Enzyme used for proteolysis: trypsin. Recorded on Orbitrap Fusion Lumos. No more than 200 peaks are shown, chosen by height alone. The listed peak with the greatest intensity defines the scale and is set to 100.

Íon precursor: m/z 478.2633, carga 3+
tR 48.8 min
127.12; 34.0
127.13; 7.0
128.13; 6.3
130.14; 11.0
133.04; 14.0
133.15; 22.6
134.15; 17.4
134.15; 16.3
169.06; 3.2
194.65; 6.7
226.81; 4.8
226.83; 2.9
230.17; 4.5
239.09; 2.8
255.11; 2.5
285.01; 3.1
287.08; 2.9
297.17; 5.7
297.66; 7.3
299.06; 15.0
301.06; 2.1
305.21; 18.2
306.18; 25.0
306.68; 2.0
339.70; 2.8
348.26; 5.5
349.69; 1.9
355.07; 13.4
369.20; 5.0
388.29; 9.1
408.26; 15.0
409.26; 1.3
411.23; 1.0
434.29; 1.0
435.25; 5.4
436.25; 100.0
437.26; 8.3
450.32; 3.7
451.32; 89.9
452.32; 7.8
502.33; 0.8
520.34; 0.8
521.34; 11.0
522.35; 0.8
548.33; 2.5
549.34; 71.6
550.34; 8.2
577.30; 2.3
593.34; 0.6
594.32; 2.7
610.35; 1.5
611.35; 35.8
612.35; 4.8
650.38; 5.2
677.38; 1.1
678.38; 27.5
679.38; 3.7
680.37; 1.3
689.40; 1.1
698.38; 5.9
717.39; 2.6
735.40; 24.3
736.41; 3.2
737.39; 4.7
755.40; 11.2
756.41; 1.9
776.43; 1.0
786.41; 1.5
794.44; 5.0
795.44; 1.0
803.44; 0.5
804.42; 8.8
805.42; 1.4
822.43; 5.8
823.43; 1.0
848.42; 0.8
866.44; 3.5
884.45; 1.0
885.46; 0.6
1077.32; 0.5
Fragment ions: 127.12 reporter ion, 127.13 reporter ion, 128.13 reporter ion, 130.14 reporter ion, 133.04 imm. C(cam), 133.15 reporter ion, 134.15 reporter ion, 134.15 reporter ion, 297.66 y2-NH3++, 305.21 tag ion, 306.18 y2++, 306.68 y2++ M+1, 349.69 y3++, 369.20 y4-H2O++, 408.26 a1, 409.26 a1 M+1, 434.29 y1-NH3, 436.25 b1, 437.26 b1 M+1, 451.32 y1, 452.32 y1 M+1, 521.34 a2, 522.35 a2 M+1, 549.34 b2, 550.34 b2 M+1, 593.34 y2-H2O, 594.32 y2-NH3, 611.35 y2, 612.35 y2 M+1, 650.38 a3, 678.38 b3, 679.38 b3 M+1, 680.37 y3-H2O, 698.38 y3, 717.39 b4-H2O, 735.40 b4, 736.41 b4 M+1, 737.39 y4-H2O, 755.40 y4, 756.41 y4 M+1, 794.44 a5, 795.44 a5 M+1, 804.42 b5-H2O, 805.42 b5-H2O M+1, 822.43 b5, 823.43 b5 M+1, 866.44 y5-H2O, 884.45 y5
Top hit: (tmtpro)-MIEGSC(cam)K(tmtpro) - very high
Mods: a TMTpro tag on the N-terminus, carbamidomethylation on C6 and a TMTpro tag on K7
Molecular formula: C48[13C]14H107N11[15N]4O18S2
Calculated mass: 1431.7711 Da
Share of listed intensity explained: 86%
Observed mass: 1431.768 Da